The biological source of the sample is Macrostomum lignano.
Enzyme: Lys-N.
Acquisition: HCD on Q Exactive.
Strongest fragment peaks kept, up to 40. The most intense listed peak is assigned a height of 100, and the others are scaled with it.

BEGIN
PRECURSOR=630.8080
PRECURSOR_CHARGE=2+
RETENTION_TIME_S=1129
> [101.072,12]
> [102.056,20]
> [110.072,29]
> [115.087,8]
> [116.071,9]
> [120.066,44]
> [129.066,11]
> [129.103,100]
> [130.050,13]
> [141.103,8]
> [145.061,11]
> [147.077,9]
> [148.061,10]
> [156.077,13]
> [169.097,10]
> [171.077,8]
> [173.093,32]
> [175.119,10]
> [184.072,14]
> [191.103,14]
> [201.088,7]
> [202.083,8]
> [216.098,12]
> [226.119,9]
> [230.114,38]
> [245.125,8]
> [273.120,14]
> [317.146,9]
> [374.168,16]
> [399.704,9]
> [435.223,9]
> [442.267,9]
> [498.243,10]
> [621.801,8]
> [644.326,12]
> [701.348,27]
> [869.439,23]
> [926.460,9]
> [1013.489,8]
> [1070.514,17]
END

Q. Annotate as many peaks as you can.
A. 120.066 is y1 | 191.103 is y2 | 442.267 is b4 | 644.326 is b6 | 701.348 is b7 | 399.704 is b8++ | 869.439 is b9 | 435.223 is b9++ | 926.460 is b10 | 1013.489 is b11 | 1070.514 is b12 | 102.056 is y1-H2O | 173.093 is y2-H2O | 230.114 is y3-H2O | 317.146 is y4-H2O | 374.168 is y5-H2O | 498.243 is b11-H2O++ | 621.801 is precursor-H2O++ | 101.072 is AG-CO internal | 129.066 is AG internal | 141.103 is PA-CO internal | 145.061 is GS internal | 169.097 is PA internal | 184.072 is GSG-H2O internal | 201.088 is AE internal | 202.083 is GSG internal | 216.098 is AGS internal | 226.119 is GPA internal | 273.120 is AGSG internal

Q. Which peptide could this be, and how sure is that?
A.
1. KLAESDGPAGSGAT (confident, 99%)

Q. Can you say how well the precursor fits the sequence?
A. Compared with the calculated m/z (630.8070), the error amounts to +1.7 ppm.